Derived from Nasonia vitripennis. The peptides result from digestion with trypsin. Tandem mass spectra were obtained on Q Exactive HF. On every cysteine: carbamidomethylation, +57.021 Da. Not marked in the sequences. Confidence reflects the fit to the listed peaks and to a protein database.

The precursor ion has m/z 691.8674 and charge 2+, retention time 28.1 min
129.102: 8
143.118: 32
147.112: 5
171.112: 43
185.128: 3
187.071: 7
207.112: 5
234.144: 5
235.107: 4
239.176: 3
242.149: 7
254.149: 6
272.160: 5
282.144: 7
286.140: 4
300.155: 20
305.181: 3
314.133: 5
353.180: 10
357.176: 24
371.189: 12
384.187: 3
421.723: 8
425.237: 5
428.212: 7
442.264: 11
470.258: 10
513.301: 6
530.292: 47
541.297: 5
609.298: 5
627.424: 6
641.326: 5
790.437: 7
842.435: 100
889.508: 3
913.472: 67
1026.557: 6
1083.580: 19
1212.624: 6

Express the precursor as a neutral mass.
The calculation (m/z − 1.00728) × 2 returns 1381.720 Da.

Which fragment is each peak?
129.102 = y1-H2O, 143.118 = a2, 147.112 = y1, 171.112 = b2, 185.128 = internal IA, 187.071 = internal EG, 234.144 = y2, 242.149 = internal GIA, 272.160 = a3, 282.144 = b3-H2O, 286.140 = internal VEG, 300.155 = b3, 305.181 = y3, 357.176 = b4, 371.189 = internal EGIA, 384.187 = internal APSQ, 421.723 = y8 2+, 442.264 = a5, 470.258 = b5, 513.301 = a6, 530.292 = y5, 541.297 = b6, 609.298 = internal PSQPQA, 641.326 = y6-NH3, 842.435 = y8, 913.472 = y9, 1026.557 = y10, 1083.580 = y11, 1212.624 = y12

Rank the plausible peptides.
AVEGIAPSQPQASK 99%

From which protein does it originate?
Eukaryotic translation initiation factor 2A (A0A7M6UUZ8), residues 429 to 442.

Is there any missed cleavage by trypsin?
Missed sites: 0.